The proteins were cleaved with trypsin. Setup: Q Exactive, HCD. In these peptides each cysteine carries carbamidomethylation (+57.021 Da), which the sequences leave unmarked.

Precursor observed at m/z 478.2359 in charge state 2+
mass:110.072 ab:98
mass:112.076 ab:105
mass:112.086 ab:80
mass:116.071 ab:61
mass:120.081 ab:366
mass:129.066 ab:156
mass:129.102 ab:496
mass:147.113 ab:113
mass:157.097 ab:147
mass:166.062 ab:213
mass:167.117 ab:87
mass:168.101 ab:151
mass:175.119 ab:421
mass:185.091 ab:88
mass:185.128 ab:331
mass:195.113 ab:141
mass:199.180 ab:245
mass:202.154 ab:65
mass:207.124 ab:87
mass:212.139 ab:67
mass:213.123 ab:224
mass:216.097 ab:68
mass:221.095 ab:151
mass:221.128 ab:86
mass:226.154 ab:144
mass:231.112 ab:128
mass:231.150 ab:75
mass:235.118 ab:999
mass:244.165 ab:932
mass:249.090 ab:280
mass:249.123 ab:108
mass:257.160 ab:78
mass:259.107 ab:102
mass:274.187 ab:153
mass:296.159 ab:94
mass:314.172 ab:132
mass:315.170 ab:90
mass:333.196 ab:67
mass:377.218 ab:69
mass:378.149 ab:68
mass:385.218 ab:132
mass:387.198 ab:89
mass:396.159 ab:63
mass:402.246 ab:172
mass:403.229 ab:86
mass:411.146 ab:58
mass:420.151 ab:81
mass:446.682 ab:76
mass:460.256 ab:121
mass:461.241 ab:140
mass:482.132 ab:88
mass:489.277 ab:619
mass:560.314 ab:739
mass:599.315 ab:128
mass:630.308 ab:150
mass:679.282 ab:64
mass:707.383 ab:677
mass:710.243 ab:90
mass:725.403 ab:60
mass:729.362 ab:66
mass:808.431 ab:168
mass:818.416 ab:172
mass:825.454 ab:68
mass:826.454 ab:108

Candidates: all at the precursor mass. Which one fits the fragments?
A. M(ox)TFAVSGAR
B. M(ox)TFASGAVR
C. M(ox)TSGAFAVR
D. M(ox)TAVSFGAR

Pick B, M(ox)TFASGAVR. Matched ions (b and y): 7 for A, 9 for B, 5 for C and 4 for D.

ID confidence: almost certain, 99%
Fragment matches:
m/z 112.086: imm. R-NH3
m/z 120.081: imm. F
m/z 175.119: y1
m/z 185.091: b2-CH4SO
m/z 216.097: int(ASG)
m/z 221.095: a2
m/z 249.090: b2
m/z 257.160: y2-NH3
m/z 274.187: y2
m/z 378.149: b3-H2O
m/z 385.218: y4-NH3
m/z 396.159: b3
m/z 402.246: y4
m/z 489.277: y5
m/z 560.314: y6
m/z 707.383: y7
m/z 808.431: y8